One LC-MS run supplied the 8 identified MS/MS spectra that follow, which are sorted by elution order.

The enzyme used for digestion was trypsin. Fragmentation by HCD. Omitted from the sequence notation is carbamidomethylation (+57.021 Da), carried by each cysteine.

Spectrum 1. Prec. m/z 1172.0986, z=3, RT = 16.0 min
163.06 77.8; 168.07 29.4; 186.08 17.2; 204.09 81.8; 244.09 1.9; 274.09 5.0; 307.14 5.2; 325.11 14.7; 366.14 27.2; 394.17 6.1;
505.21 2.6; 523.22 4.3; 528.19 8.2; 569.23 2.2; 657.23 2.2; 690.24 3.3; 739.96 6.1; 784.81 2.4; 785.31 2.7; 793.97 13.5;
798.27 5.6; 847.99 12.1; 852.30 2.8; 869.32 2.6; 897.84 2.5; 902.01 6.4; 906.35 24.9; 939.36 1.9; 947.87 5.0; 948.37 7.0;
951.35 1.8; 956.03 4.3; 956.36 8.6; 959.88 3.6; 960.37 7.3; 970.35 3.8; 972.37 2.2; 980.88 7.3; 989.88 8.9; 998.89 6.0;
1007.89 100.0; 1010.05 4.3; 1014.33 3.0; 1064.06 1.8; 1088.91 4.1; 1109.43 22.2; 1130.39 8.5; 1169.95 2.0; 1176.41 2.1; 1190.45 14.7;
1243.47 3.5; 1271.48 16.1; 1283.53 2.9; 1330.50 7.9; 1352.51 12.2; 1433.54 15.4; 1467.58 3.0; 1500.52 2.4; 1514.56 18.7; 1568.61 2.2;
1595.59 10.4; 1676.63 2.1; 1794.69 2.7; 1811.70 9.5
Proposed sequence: NETHSICTACDESCK plus an N-glycan near 1703 Da; its composition is open, probability 90%
Peak identities:
* 168.07 = oxonium HexNAc-2H2O
* 186.08 = oxonium HexNAc-H2O
* 204.09 = oxonium HexNAc
* 244.09 = b2
* 307.14 = y2
* 366.14 = oxonium HexHexNAc
* 394.17 = y3
* 505.21 = y4-H2O
* 523.22 = y4
* 528.19 = oxonium Hex2HexNAc
* 569.23 = b5
* 739.96 = Y2+++
* 784.81 = y13++
* 785.31 = y13++ isotope
* 793.97 = Y3+++
* 798.27 = y6
* 847.99 = Y4+++
* 869.32 = y7
* 902.01 = Y5+++
* 906.35 = Y0++
* 970.35 = y8
* 1007.89 = Y1++
* 1109.43 = Y2++
* 1130.39 = y9
* 1190.45 = Y3++
* 1243.47 = y10
* 1271.48 = b11-H2O
* 1330.50 = y11
* 1352.51 = Y5++
* 1467.58 = y12
* 1568.61 = y13
* 1811.70 = Y0

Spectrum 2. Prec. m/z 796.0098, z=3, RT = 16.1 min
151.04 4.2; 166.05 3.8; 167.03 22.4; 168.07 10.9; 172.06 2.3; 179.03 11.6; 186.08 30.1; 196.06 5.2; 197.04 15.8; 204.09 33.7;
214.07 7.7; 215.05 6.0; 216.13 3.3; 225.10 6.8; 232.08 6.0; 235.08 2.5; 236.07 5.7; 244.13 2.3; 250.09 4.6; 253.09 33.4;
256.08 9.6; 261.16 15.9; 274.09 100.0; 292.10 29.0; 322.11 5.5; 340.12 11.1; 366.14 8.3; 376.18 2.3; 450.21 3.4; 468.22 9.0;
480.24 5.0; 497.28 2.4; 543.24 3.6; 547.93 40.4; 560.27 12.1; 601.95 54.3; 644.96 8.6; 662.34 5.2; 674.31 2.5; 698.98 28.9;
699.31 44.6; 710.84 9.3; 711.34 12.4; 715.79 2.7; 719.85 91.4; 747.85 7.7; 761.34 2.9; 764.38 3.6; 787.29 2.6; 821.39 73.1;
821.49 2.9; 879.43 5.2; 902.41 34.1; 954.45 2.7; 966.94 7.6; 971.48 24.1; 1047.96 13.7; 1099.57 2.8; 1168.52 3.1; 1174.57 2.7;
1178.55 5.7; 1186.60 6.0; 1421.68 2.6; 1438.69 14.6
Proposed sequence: DHSKPISNPSDNK plus O-linked sugar of composition HexNAc1Hex1NeuAc2 (+947.323 Da), site not determined, probability 90%
Peak identities:
* 168.07 = oxonium HexNAc-2H2O
* 186.08 = oxonium HexNAc-H2O
* 204.09 = oxonium HexNAc
* 216.13 = int SK
* 225.10 = a2
* 235.08 = b2-H2O
* 244.13 = y2-NH3
* 253.09 = b2
* 261.16 = y2
* 274.09 = oxonium NeuAc-H2O
* 292.10 = oxonium NeuAc
* 322.11 = b3-H2O
* 340.12 = b3
* 366.14 = oxonium HexHexNAc
* 376.18 = y3
* 450.21 = b4-H2O
* 468.22 = b4
* 480.24 = b9-NH3++
* 543.24 = y5-NH3
* 547.93 = Y1+++
* 560.27 = y5
* 662.34 = y12++
* 674.31 = y6
* 719.85 = Y0++
* 761.34 = y7
* 821.39 = Y1++
* 879.43 = b8
* 954.45 = y9-NH3
* 971.48 = y9
* 1099.57 = y10
* 1178.55 = b11
* 1186.60 = y11
* 1438.69 = Y0

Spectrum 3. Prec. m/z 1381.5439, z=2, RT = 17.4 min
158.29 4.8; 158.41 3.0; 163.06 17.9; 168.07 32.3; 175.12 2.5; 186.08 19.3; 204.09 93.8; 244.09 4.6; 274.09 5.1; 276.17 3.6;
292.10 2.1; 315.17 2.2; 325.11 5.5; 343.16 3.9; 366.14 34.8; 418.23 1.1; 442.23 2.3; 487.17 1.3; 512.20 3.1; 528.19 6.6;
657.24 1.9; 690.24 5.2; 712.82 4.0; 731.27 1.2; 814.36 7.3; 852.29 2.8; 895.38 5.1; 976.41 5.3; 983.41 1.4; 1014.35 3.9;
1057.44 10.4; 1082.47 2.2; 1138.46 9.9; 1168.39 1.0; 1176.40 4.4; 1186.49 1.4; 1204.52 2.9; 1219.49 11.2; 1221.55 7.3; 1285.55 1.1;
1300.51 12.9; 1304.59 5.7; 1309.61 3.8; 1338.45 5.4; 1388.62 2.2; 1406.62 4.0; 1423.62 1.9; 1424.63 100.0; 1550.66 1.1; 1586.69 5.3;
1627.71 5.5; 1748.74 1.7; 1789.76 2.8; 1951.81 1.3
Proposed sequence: DAGVVCTNETR, glycosylated (about 1541 Da of glycan, composition uncertain), probability 90%
Peak identities:
* 168.07 = oxonium HexNAc-2H2O
* 175.12 = y1
* 186.08 = oxonium HexNAc-H2O
* 204.09 = oxonium HexNAc
* 244.09 = b3
* 276.17 = y2
* 315.17 = a4
* 343.16 = b4
* 366.14 = oxonium HexHexNAc
* 442.23 = b5
* 528.19 = oxonium Hex2HexNAc
* 712.82 = Y1++
* 814.36 = Y2++
* 895.38 = Y3++
* 976.41 = Y4++
* 1057.44 = Y5++
* 1221.55 = Y0
* 1424.63 = Y1
* 1627.71 = Y2
* 1789.76 = Y3
* 1951.81 = Y4

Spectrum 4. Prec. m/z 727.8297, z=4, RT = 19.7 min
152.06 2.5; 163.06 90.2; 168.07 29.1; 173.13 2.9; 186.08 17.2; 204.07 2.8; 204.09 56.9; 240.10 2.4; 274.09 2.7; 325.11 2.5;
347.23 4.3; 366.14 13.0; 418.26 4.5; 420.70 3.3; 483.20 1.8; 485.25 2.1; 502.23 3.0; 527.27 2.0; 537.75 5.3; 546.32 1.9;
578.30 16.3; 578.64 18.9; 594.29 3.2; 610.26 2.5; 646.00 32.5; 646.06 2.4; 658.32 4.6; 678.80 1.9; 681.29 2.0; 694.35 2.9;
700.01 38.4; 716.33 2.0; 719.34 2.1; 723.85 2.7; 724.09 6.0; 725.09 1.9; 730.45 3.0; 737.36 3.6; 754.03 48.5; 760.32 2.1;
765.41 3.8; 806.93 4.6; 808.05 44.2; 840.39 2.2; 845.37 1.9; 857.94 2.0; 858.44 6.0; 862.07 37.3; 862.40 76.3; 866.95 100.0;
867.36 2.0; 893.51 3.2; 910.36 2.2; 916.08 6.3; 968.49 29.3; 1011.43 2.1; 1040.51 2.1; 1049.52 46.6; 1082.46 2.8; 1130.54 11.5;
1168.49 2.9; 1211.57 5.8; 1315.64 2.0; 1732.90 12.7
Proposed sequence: RN[Glycan:HexNAc2Hex6]QTHYALQASLK, probability 90%
Peak identities:
* 168.07 = oxonium HexNAc-2H2O
* 186.08 = oxonium HexNAc-H2O
* 204.09 = oxonium HexNAc
* 347.23 = y3
* 366.14 = oxonium HexHexNAc
* 418.26 = y4
* 485.25 = int HYAL
* 546.32 = y5
* 578.30 = Y1+++
* 578.64 = Y1+++ isotope
* 646.00 = Y2+++
* 700.01 = Y3+++
* 730.45 = y7
* 754.03 = Y4+++
* 765.41 = Y0++
* 808.05 = Y5+++
* 866.95 = Y1++
* 893.51 = y8
* 968.49 = Y2++
* 1049.52 = Y3++
* 1130.54 = Y4++
* 1211.57 = Y5++
* 1732.90 = Y1

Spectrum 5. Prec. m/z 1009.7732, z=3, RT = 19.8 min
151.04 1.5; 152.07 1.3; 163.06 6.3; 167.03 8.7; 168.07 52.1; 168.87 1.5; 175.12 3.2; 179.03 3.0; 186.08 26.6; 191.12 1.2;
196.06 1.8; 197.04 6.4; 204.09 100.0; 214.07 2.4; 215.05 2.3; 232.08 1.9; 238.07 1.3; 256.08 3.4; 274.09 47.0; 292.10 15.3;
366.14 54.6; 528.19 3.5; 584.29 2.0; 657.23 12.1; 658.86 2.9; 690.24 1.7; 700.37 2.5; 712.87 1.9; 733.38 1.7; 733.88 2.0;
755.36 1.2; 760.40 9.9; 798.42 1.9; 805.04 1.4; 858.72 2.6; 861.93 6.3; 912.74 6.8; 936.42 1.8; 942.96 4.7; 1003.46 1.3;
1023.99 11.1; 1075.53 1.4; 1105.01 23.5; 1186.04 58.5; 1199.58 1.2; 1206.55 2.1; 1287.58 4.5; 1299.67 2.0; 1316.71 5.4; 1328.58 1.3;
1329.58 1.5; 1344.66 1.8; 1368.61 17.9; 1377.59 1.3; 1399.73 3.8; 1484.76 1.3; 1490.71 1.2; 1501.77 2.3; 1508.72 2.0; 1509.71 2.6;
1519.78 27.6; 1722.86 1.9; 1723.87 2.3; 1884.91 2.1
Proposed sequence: KLN[Glycan:HexNAc3Hex5NeuAc1]YTLSQGHR, probability 90%
Peak identities:
* 168.07 = oxonium HexNAc-2H2O
* 175.12 = y1
* 186.08 = oxonium HexNAc-H2O
* 204.09 = oxonium HexNAc
* 274.09 = oxonium NeuAc-H2O
* 292.10 = oxonium NeuAc
* 366.14 = oxonium HexHexNAc
* 528.19 = oxonium Hex2HexNAc
* 584.29 = y5
* 657.23 = oxonium HexHexNAcNeuAc
* 658.86 = Y0++
* 760.40 = Y1++
* 798.42 = y7
* 861.93 = Y2++
* 942.96 = Y3++
* 1023.99 = Y4++
* 1075.53 = y9
* 1105.01 = Y5++
* 1316.71 = Y0
* 1519.78 = Y1
* 1722.86 = Y2
* 1723.87 = Y2 isotope
* 1884.91 = Y3

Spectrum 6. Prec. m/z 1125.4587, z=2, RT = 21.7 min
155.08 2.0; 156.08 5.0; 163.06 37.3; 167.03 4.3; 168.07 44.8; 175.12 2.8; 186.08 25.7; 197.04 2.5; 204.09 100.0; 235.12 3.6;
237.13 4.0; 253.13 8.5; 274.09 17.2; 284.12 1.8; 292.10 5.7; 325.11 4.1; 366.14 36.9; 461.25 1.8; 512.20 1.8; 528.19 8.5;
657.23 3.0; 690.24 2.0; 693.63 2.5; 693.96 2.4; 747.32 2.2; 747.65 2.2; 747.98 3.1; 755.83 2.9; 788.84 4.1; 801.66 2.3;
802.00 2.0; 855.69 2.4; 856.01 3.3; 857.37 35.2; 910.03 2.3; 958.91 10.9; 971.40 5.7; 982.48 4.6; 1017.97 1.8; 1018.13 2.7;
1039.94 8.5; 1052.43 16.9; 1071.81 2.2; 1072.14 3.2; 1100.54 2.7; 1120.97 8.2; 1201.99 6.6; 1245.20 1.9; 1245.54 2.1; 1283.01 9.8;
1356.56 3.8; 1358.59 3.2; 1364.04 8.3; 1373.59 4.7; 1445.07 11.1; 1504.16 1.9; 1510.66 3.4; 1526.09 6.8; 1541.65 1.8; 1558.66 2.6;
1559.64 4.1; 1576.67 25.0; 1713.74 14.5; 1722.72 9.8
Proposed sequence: QECYAFNGTQR plus an N-glycan near 876 Da; its composition is open, probability 90%
Peak identities:
* 168.07 = oxonium HexNAc-2H2O
* 175.12 = y1
* 186.08 = oxonium HexNAc-H2O
* 204.09 = oxonium HexNAc
* 366.14 = oxonium HexHexNAc
* 461.25 = y4
* 512.20 = oxonium HexHexNAcFuc
* 528.19 = oxonium Hex2HexNAc
* 788.84 = Y1++
* 971.40 = Y3++
* 1052.43 = Y4++
* 1245.54 = y10
* 1373.59 = Y0
* 1576.67 = Y1
* 1722.72 = Y1+Fuc

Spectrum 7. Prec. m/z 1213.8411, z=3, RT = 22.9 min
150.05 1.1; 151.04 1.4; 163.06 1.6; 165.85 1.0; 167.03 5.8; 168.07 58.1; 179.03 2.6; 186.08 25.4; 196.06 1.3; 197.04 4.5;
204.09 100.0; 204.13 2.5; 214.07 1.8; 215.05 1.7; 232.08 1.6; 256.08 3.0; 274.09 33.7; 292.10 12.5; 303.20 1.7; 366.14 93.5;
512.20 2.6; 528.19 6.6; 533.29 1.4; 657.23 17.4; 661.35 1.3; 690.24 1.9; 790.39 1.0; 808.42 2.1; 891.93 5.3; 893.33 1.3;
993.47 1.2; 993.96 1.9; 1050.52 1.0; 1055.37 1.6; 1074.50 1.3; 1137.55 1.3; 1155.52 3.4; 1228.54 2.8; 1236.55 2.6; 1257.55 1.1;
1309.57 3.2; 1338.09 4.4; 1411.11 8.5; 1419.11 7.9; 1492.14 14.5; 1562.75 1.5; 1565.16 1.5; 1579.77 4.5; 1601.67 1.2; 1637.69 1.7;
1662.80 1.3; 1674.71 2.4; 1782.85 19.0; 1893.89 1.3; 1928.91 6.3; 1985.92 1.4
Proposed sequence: LTN[Glycan:HexNAc4Hex5Fuc1NeuAc1]NSNQFQTEVGK, probability 90%
Peak identities:
* 168.07 = oxonium HexNAc-2H2O
* 186.08 = oxonium HexNAc-H2O
* 204.09 = oxonium HexNAc
* 204.13 = y2
* 274.09 = oxonium NeuAc-H2O
* 292.10 = oxonium NeuAc
* 303.20 = y3
* 366.14 = oxonium HexHexNAc
* 512.20 = oxonium HexHexNAcFuc
* 528.19 = oxonium Hex2HexNAc
* 533.29 = y5
* 657.23 = oxonium HexHexNAcNeuAc
* 661.35 = y6
* 790.39 = Y0++
* 808.42 = y7
* 891.93 = Y1++
* 993.47 = Y2++
* 1050.52 = y9
* 1074.50 = Y3++
* 1137.55 = y10
* 1155.52 = Y4++
* 1236.55 = Y5++
* 1579.77 = Y0
* 1782.85 = Y1
* 1928.91 = Y1+Fuc
* 1985.92 = Y2

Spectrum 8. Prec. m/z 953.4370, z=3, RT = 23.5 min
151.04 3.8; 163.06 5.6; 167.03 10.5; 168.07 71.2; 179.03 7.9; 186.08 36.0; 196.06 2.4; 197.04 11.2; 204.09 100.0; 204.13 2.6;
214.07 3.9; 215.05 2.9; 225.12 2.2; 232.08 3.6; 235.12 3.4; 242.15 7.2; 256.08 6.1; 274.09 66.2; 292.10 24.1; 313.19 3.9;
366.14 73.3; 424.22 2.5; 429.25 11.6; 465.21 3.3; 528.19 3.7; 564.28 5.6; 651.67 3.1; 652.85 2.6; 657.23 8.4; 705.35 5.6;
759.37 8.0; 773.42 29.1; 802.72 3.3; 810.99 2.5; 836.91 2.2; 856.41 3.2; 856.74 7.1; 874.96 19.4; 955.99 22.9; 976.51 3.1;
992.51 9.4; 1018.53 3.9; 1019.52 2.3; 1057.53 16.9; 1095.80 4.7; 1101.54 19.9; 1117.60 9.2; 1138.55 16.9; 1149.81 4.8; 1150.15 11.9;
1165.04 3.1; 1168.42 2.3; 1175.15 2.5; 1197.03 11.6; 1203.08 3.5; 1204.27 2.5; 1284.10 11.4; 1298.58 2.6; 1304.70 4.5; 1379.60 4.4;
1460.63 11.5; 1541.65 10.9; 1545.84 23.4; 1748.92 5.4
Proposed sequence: LQAAGLPHT[Glycan:O-HexNAc2Hex2NeuAc2]EVPQGK, probability 90%
Peak identities:
* 168.07 = oxonium HexNAc-2H2O
* 186.08 = oxonium HexNAc-H2O
* 204.09 = oxonium HexNAc
* 204.13 = y2
* 225.12 = b2-NH3
* 235.12 = int PH
* 242.15 = b2
* 274.09 = oxonium NeuAc-H2O
* 292.10 = oxonium NeuAc
* 313.19 = b3
* 366.14 = oxonium HexHexNAc
* 424.22 = b5-NH3
* 429.25 = y4
* 465.21 = int PHTE
* 528.19 = oxonium Hex2HexNAc
* 564.28 = int PHTEV
* 652.85 = y13++
* 657.23 = oxonium HexHexNAcNeuAc
* 773.42 = Y0++
* 874.96 = Y1++
* 992.51 = y9
* 1018.53 = b10
* 1117.60 = b11
* 1304.70 = y13
* 1545.84 = Y0
* 1748.92 = Y1